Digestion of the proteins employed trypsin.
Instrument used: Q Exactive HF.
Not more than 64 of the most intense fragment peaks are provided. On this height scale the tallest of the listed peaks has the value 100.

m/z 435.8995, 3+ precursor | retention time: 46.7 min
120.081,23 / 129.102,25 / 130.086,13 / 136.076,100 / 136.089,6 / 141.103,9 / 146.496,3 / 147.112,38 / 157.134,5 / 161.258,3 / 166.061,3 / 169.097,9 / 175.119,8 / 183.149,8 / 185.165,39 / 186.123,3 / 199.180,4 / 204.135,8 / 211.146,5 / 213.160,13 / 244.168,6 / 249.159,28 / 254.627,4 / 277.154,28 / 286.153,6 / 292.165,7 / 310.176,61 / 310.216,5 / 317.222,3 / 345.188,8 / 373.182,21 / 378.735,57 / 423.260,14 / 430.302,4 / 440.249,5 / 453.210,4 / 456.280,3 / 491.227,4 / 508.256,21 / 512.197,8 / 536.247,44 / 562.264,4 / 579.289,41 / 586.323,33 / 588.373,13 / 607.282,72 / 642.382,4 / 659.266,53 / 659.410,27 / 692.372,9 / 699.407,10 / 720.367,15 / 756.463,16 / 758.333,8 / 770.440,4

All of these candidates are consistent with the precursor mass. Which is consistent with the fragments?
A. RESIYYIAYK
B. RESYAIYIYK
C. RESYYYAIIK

Which one? B, RESYAIYIYK. Count of matched b and y ions: 4 for A, 11 for B and 5 for C.

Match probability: 0.99
What each peak is: 147.112 is y(1)+, 310.176 is y(2)+, 423.260 is y(3)+, 586.323 is y(4)+, 699.407 is y(5)+, 770.440 is y(6)+, 286.153 is b(2)+, 373.182 is b(3)+, 536.247 is b(4)+, 607.282 is b(5)+, 720.367 is b(6)+, 129.102 is y(1)-H2O+, 130.086 is y(1)-NH3+, 292.165 is y(2)-H2O+, 345.188 is a(3)+, 579.289 is a(5)+, 692.372 is a(6)+, 249.159 is internal IY-CO, 277.154 is internal IY, 136.076 is imm(Y)